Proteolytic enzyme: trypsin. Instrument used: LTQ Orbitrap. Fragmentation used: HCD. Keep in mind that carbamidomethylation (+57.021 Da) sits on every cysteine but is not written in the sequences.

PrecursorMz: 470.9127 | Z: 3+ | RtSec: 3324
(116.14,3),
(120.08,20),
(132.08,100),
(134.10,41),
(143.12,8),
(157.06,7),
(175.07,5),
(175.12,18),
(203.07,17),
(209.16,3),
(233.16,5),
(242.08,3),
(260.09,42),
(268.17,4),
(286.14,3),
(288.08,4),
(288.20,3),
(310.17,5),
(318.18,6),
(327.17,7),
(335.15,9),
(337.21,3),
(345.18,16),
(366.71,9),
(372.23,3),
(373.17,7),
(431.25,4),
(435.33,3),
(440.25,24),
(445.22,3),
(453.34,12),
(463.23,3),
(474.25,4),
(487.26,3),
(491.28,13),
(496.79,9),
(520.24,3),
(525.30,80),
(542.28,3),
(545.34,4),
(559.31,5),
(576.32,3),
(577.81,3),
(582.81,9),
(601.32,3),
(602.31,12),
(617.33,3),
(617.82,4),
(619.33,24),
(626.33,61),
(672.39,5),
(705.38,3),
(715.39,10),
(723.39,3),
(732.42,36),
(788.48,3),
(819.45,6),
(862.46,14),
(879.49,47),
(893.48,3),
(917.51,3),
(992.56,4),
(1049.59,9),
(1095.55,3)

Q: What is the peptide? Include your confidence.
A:
1) (+28.03)-MSDGLFLQK(+28.03)CR (0.90)

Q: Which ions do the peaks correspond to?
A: 120.08 immonium F | 132.08 a1 | 175.07 int(SD-CO) | 175.12 y1 | 203.07 int(SD) | 242.08 int(SDG-H2O) | 260.09 int(SDG) | 286.14 int(DGL) | 310.17 y4 2+ | 318.18 int(GLF) | 366.71 y5 2+ | 373.17 int(SDGL) | 440.25 y6 2+ | 445.22 int(QK(+28.03)C) | 474.25 y3-NH3 | 491.28 y3 | 496.79 y7 2+ | 525.30 y8 2+ | 545.34 int(FLQK(+28.03)) | 582.81 y9 2+ | 601.32 y4-H2O | 602.31 y4-NH3 | 617.33 y10-H2O 2+ | 617.82 y10-NH3 2+ | 619.33 y4 | 626.33 y10 2+ | 715.39 y5-NH3 | 732.42 y5 | 862.46 y6-NH3 | 879.49 y6 | 992.56 y7 | 1049.59 y8

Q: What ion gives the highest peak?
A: The peak at m/z 132.08 belongs to a1, i.e. the first residue (M), charge 1+, minus CO.